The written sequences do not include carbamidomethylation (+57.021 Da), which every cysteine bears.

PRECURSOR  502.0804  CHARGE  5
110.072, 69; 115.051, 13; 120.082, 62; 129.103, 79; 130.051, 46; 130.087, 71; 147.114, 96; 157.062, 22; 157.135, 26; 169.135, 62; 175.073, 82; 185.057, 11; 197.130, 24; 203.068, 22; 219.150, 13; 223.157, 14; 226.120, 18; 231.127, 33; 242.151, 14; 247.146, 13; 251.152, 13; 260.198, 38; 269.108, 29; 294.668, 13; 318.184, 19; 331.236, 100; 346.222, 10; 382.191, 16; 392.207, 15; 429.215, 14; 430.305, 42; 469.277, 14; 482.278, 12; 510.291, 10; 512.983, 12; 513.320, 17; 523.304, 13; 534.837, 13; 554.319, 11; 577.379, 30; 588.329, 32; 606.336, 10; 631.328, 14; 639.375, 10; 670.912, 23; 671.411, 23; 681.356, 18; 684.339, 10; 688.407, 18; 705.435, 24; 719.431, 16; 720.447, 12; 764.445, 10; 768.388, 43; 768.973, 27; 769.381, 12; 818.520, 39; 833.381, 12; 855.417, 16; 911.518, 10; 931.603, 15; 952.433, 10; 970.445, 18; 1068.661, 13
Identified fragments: 147.114: y1, 260.198: y2, 331.236: y3, 430.305: y4, 577.379: y5, 705.435: y6, 818.520: y7, 931.603: y8, 1068.661: y9, 534.837: y9^2, 670.912: y12^2, 720.447: y13^2, 768.973: y14^2, 512.983: y14^3, 203.068: b2, 833.381: b8, 970.445: b9, 129.103: y1-H2O, 130.087: y1-NH3, 688.407: y6-NH3, 185.057: b2-H2O, 684.339: b7-H2O, 952.433: b9-H2O, 175.073: a2, 169.135: internal-PV-CO, 197.130: internal-PV, 219.150: internal-FV-CO, 223.157: internal-HI-CO, 242.151: internal-LQ, 247.146: internal-FV, 251.152: internal-HI, 269.108: internal-MH, 318.184: internal-FVA, 382.191: internal-IMH, 469.277: internal-PVSGK, 510.291: internal-KIMH, 606.336: internal-PVSGKH, 110.072: immonium H, 120.082: immonium F, 513.320: y14^3 M+1, 671.411: y12^2 M+1
Top hit: DSSGNKIMHPVSGKHILQFVAIK
Chance of being right: 99%
Elemental formula: C112H184N32O31S | Monoisotopic mass: 2505.3526 Da | Precursor error: +5.2 ppm | Protein match: ADP-ribose pyrophosphatase, mitochondrial (NUDT9, Q9BW91)

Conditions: This sample is of Homo sapiens origin. The proteins had been digested by trypsin. The method of fragmentation was HCD.